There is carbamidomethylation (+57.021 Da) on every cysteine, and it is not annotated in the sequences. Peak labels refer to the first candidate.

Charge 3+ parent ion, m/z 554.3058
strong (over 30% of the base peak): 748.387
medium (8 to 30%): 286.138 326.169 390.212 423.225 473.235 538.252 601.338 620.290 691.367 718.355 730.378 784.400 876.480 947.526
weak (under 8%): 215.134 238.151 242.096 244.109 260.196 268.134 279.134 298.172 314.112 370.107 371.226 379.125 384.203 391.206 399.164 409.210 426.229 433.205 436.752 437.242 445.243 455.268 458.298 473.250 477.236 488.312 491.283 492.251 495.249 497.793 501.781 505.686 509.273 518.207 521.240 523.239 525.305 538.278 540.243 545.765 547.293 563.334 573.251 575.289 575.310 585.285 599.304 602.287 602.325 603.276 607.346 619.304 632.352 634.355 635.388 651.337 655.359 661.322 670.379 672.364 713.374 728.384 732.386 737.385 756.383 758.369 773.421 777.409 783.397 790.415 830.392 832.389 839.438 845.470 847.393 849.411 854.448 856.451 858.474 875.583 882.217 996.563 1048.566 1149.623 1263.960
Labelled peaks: 423.225 y3 +FEK, 538.252 y4 +D, 651.337 y5 +L, 326.169 y5++, 748.387 y6 +P, 876.480 y7 +K, 947.526 y8 +A, 1048.566 y9 +T, 1149.623 y10 +T, 575.310 y10++, 730.378 y6-H2O, 858.474 y7-H2O, 286.138 internal EGV, 371.226 internal GVIT, 602.287 internal PLDFE
Proposed sequence: LEGVITTAKPLDFEK (0.90)
PTMs: none | Precursor error: -7.7 ppm | Intensity explained: 35% | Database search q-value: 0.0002 | Protein match: Cadherin-1 (LOC115167390, A0A674EMI0) | Neutral mass: 1659.896 Da | Order not fixed by the main ion series: L1-I5, F13-K15

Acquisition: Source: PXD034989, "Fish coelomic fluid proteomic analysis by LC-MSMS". Protein cleavage by trypsin. Measurements were performed with timsTOF Pro as the instrument.